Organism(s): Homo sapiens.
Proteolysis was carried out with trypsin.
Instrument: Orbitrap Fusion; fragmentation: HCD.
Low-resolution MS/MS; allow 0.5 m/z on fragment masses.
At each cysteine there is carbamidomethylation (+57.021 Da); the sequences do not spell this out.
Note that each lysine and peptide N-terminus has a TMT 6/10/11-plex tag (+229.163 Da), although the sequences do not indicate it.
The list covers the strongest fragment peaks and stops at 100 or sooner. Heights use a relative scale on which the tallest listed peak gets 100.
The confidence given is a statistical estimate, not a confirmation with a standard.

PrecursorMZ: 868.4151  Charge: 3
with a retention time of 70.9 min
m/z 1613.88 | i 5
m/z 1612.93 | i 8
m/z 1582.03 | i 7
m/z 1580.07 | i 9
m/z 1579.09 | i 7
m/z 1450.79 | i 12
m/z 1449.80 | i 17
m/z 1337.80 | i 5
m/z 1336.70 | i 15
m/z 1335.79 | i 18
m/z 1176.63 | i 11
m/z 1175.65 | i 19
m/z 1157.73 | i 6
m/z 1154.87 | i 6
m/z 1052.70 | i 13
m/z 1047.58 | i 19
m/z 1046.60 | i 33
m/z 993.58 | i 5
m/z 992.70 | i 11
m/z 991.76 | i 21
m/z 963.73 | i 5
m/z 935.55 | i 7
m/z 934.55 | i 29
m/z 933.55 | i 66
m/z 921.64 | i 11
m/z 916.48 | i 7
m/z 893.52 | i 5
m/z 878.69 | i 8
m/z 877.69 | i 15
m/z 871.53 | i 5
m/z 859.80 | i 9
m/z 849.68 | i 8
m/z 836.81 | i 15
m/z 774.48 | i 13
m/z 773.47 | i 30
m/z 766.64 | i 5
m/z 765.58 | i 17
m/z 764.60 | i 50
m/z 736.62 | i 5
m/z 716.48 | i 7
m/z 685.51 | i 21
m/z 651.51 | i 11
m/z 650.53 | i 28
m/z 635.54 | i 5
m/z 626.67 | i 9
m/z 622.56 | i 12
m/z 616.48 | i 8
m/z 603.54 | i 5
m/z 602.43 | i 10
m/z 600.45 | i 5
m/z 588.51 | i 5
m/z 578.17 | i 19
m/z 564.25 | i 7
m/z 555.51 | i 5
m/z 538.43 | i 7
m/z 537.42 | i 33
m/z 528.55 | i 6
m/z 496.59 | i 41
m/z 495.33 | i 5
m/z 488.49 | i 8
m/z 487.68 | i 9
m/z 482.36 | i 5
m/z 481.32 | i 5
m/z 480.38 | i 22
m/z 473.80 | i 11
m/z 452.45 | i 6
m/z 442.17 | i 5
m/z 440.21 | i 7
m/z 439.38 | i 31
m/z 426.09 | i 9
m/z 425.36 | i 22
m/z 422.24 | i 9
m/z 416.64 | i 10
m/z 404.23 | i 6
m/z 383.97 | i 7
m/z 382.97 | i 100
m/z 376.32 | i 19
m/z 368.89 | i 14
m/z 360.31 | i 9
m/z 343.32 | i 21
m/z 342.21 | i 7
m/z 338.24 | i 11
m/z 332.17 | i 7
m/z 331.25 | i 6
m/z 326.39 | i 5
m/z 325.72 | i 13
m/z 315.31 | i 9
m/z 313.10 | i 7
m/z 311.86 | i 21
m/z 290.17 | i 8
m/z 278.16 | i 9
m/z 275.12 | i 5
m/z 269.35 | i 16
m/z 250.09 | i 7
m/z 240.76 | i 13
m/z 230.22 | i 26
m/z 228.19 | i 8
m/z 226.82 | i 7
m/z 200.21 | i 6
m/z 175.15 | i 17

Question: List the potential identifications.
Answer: LHGLNINYNCEICGNYTYR, 0.99

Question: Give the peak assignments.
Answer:
| m/z | ion |
|---|---|
| 175.15 | y1 |
| 240.76 | b2²⁺ |
| 269.35 | b3²⁺ |
| 315.31 | a1 |
| 338.24 | y2 |
| 343.32 | b1 |
| 382.97 | b5²⁺ |
| 422.24 | y3-NH3 |
| 439.38 | y3 |
| 440.21 | y3+i |
| 452.45 | a2 |
| 480.38 | b2 |
| 481.32 | b2+i |
| 496.59 | b7²⁺ |
| 537.42 | b3 |
| 538.43 | b3+i |
| 578.17 | b8²⁺ |
| 588.51 | y9²⁺ |
| 602.43 | y4 |
| 603.54 | y4+i |
| 622.56 | a4 |
| 650.53 | b4 |
| 651.51 | b4+i |
| 716.48 | y5 |
| 736.62 | a5 |
| 764.60 | b5 |
| 765.58 | b5+i |
| 773.47 | y6 |
| 774.48 | y6+i |
| 849.68 | a6 |
| 877.69 | b6 |
| 878.69 | b6+i |
| 933.55 | y7 |
| 934.55 | y7+i |
| 963.73 | a7 |
| 991.76 | b7 |
| 992.70 | b7+i |
| 1046.60 | y8 |
| 1047.58 | y8+i |
| 1154.87 | b8 |
| 1175.65 | y9 |
| 1176.63 | y9+i |
| 1335.79 | y10 |
| 1336.70 | y10+i |
| 1449.80 | y11 |
| 1450.79 | y11+i |

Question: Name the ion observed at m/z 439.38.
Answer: Ion: y3. m/z: 439.38. Corresponds to the last 3 residues (TYR), charge 1+.